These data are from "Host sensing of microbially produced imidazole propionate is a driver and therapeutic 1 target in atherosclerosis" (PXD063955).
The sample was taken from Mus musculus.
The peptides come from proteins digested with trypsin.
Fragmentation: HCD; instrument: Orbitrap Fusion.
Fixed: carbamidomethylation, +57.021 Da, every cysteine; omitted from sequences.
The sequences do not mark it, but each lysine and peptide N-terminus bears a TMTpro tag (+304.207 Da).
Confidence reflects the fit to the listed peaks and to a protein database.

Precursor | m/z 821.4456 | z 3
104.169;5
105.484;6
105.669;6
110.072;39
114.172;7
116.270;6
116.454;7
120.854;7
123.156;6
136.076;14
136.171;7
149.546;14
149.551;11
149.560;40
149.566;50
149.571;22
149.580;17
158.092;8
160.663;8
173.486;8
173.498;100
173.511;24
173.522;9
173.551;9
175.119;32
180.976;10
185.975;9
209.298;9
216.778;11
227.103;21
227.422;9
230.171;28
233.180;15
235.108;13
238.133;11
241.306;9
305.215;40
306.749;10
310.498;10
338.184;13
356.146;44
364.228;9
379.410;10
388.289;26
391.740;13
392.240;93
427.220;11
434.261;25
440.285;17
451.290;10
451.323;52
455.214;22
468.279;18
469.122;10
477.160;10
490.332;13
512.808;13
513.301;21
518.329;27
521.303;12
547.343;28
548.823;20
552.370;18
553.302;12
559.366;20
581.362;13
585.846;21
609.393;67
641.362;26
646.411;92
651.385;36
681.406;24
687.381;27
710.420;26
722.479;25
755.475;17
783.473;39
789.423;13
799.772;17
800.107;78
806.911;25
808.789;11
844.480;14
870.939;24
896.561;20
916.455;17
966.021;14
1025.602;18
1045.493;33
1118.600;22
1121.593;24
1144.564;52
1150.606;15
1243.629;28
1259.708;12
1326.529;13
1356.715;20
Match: EIVHIQ(deam)AGQCGNQIGTK, probability 0.98
Modified residues: deamidation on Q6; Molecular formula: C93[13C]14H178N26[15N]4O33S; Mass error: -3.8 ppm; Explained intensity: 32%; Protein match: Tubulin beta-6 chain (Tubb6, Q922F4); Organism: Mus musculus; Observed mass: 2461.315 Da
Fragment matches: {"y1": 451.323, "y2": 552.370, "y3": 609.393, "y4": 722.479, "b1": 434.261, "b2": 547.343, "b3": 646.411, "b4": 783.473, "b4^2": 392.240, "b5": 896.561, "b6": 1025.602, "b6^2": 513.301, "b7^2": 548.823, "b9^2": 641.362, "b12^2": 806.911, "b13^2": 870.939, "a4": 755.475, "immonium H": 110.072, "tag ion": 305.215}